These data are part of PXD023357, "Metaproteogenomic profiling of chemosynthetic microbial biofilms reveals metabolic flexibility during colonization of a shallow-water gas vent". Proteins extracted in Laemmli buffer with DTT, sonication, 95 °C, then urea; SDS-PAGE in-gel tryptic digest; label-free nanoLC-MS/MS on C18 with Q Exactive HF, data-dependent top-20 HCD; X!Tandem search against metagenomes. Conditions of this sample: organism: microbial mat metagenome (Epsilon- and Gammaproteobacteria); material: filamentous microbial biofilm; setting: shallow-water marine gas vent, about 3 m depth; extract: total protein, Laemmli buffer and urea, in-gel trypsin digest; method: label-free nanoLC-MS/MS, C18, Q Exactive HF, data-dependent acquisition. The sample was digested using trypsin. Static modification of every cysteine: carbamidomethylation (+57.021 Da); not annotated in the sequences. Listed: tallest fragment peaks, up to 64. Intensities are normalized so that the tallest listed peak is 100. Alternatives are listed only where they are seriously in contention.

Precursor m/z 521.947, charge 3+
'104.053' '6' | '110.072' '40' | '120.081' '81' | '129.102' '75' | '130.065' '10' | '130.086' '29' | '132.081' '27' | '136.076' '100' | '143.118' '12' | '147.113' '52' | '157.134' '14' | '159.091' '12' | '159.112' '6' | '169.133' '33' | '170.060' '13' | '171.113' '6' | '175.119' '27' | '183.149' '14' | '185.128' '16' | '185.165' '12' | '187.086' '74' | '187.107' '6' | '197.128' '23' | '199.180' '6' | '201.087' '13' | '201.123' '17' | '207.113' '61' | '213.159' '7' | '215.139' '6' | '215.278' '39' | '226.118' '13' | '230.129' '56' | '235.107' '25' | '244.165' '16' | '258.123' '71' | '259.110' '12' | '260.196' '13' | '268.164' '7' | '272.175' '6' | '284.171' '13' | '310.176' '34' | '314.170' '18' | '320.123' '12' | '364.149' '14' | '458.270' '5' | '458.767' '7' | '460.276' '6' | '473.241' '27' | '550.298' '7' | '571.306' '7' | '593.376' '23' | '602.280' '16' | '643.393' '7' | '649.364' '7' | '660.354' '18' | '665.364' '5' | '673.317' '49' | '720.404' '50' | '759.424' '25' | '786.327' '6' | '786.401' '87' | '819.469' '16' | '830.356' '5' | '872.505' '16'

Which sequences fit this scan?
  AYVDDKLVAEAELK	99%

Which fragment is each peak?
147.11 = y1; 260.20 = y2; 460.28 = y4; 660.35 = y6; 759.42 = y7; 872.51 = y8; 665.36 = y12++; 235.11 = b2; 129.10 = y1-H2O; 130.09 = y1-NH3; 571.31 = y5-H2O; 207.11 = a2; 314.17 = internal-AEL; 136.08 = immonium Y

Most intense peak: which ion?
The ion at m/z 136.076 is immonium Y, corresponding to the immonium ion of tyrosine.

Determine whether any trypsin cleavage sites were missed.
Yes, 1; the enzyme did not cut after K6.

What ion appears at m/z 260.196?
m/z 260.196 is assigned as y2, that is, the last 2 residues (LK), charge 1+.